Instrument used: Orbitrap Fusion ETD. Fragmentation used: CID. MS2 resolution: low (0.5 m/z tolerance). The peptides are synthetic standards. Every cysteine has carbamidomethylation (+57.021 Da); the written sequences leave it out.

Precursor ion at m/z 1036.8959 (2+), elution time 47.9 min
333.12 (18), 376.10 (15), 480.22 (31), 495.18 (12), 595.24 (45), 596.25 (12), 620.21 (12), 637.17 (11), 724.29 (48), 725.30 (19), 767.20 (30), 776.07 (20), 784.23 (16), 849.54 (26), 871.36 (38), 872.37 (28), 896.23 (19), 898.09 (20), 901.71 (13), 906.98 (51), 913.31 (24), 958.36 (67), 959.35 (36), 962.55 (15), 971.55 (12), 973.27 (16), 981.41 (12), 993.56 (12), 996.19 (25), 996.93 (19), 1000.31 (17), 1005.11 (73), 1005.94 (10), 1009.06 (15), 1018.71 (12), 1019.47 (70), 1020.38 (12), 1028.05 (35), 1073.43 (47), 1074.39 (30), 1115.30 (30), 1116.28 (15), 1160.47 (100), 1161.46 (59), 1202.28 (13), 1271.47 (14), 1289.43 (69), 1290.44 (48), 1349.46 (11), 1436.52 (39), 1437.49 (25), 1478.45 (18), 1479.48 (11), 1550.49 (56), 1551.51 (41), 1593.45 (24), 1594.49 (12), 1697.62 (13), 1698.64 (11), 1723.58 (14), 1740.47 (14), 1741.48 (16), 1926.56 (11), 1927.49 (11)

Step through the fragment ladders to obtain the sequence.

The precursor sits at m/z 1036.8959 with charge 2+, so the neutral mass is 2071.777 Da.

y series read C-terminus first; origin at water plus a proton (19.018):
y2 333.12: +314.10 = a gap that may be K/Q + W (this step gives no order)
y3 480.22: +147.10 = F
y4 595.24: +115.02 = D
y5 724.29: +129.05 = E
y6 871.36: +147.07 = F
y7 958.36: +87.00 = S
y8 1073.43: +115.07 = D
y9 1160.47: +87.04 = S
y10 1289.43: +128.96 = E
y11 1436.52: +147.09 = tentatively F, or M(+15.99)
y12 1550.49: +113.97 = N
y13 1697.62: +147.13 = F
End of the y ladder to MH+: 375.16 = a gap, not read here

For the b series, read from the N-terminus and start from a proton (1.007):
b? 376.10: +375.09 = a gap, not read here
b? 637.17: +261.07 = a gap that may be C(+57.02) + T, or F + N, or M(+15.99) + N (this step gives no order)
b? 784.23: +147.06 = tentatively F, or M(+15.99)
b? 913.31: +129.08 = E
b? 1000.31: +87.00 = S
b? 1115.30: +114.99 = D
b? 1202.28: +86.98 = S
b? 1349.46: +147.18 = F
b? 1478.45: +128.99 = E
b? 1593.45: +115.00 = D
b? 1740.47: +147.02 = F
b? 1926.56: +186.09 = W
Between the last b ion and the whole peptide (MH+ - H2O): 128.21 = K/Q

Sequence with mass gaps: [gap 375.09]FN[gap 147.06]ESDSFEDFW(K/Q).

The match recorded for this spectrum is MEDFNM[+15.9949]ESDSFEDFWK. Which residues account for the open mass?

375.09 Da is MED, whose residues add up to 375.110.
147.06 Da is M[+15.9949], whose residues add up to 147.035.
The peptide's calculated mass is 2071.782 Da.

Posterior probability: 99%
Interpreted peaks: 333.12 y2, 376.10 b3, 480.22 y3, 495.18 a4, 595.24 y4, 596.25 y4 iso1, 620.21 b5-NH3, 637.17 b5, 724.29 y5, 725.30 y5 iso1, 767.20 b6-NH3, 776.07 y12²⁺, 784.23 b6, 849.54 y13²⁺, 871.36 y6, 896.23 b7-NH3, 906.98 y14²⁺, 913.31 b7, 958.36 y7, 959.35 y7 iso1, 962.55 y15-H2O²⁺, 971.55 y15²⁺, 1000.31 b8, 1028.05 parent-H2O²⁺, 1073.43 y8, 1074.39 y8 iso1, 1115.30 b9, 1116.28 b9 iso1, 1160.47 y9, 1161.46 y9 iso1, 1202.28 b10, 1271.47 y10-H2O, 1289.43 y10, 1290.44 y10 iso1, 1349.46 b11, 1436.52 y11, 1437.49 y11 iso1, 1478.45 b12, 1479.48 b12 iso1, 1550.49 y12, 1551.51 y12 iso1, 1593.45 b13, 1594.49 b13 iso1, 1697.62 y13, 1698.64 y13 iso1, 1723.58 b14-NH3, 1740.47 b14, 1741.48 b14 iso1, 1926.56 b15, 1927.49 b15 iso1